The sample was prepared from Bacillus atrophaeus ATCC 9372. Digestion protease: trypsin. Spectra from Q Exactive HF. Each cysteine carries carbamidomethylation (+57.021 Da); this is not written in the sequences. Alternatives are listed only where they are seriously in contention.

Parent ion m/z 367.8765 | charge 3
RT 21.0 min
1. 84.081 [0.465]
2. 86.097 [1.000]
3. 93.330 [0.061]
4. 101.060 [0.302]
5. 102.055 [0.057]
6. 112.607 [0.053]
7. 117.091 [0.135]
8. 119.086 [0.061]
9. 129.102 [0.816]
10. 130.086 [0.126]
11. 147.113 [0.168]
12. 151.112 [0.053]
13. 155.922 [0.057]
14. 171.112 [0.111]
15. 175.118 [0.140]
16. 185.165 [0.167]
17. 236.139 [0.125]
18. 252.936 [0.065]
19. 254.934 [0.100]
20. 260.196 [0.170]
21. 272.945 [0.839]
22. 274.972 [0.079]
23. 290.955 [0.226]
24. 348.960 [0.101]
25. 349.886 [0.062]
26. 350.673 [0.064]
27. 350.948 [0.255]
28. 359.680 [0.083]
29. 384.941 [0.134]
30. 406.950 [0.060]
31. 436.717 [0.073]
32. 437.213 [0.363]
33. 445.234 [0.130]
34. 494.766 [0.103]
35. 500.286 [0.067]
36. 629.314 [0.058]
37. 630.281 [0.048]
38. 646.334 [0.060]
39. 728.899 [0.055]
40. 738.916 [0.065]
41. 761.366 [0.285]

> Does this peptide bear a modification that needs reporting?
No.

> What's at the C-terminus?
Lysine, i.e. K.

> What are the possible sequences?
LVKDQEEIK
Match probability: 0.99
Lower-ranked matches: n/a

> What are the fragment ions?
| m/z | ion |
|---|---|
| 84.081 | Imm-K-NH3 |
| 86.097 | Imm-L/I |
| 102.055 | Imm-E |
| 129.102 | y1-H2O |
| 130.086 | y1-NH3 |
| 147.113 | y1 |
| 185.165 | a2 |
| 260.196 | y2 |
| 436.717 | y7-NH3++ |
| 445.234 | y7++ |
| 494.766 | y8++ |
| 629.314 | y5-NH3 |
| 646.334 | y5 |
| 761.366 | y6 |

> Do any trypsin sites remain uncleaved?
The count is 1, after K3.

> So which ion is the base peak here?
It is Imm-L/I at m/z 86.097: the immonium ion of leucine or isoleucine.

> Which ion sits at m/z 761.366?
The peak at m/z 761.366 comes from y6, that is, the last 6 residues (DQEEIK), charge 1+.